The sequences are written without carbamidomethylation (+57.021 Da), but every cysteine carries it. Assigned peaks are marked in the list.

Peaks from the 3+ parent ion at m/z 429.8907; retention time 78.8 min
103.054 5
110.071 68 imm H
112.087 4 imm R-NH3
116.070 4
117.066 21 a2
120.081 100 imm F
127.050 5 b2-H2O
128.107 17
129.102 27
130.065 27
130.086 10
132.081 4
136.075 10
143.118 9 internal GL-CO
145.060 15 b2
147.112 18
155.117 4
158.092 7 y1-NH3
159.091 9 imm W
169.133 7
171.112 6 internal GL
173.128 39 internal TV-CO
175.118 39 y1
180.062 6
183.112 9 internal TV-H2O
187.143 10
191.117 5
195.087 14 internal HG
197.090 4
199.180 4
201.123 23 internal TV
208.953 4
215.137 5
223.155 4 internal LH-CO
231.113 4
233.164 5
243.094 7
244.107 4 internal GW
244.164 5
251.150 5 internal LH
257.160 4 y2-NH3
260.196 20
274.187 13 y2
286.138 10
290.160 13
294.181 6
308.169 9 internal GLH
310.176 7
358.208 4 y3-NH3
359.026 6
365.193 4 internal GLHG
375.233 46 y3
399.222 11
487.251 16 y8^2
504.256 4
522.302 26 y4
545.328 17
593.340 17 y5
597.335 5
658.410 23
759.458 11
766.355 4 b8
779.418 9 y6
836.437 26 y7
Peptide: GSGLHGWAFTVR (confidence 99%)
Chemical formula: C59H86N18O15 | Calculated mass: 1286.6520 Da | Error: -1.3 ppm | Share of listed intensity explained: 63% | Source protein: Elongation factor 2 (DASC09_040460, A0AAV5QQ82) | Location: 212-223 | Termini: one end was not made by the enzyme | Residues whose order the peaks leave open: G1-S2, G3-L4

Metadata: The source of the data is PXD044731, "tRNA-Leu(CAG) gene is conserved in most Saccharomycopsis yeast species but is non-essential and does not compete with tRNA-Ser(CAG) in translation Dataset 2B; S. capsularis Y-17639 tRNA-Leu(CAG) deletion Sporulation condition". The sample originates from Saccharomycopsis capsularis. Recorded for this sample: strain: NRRL Y-17639; genotype: tRNA-Leu(CAG) deletion; material: cells; treatment: sporulation condition; medium: YM agar; time: 24 days at 25 °C. Protease: trypsin. Tandem mass spectra were obtained on Q Exactive by means of HCD fragmentation.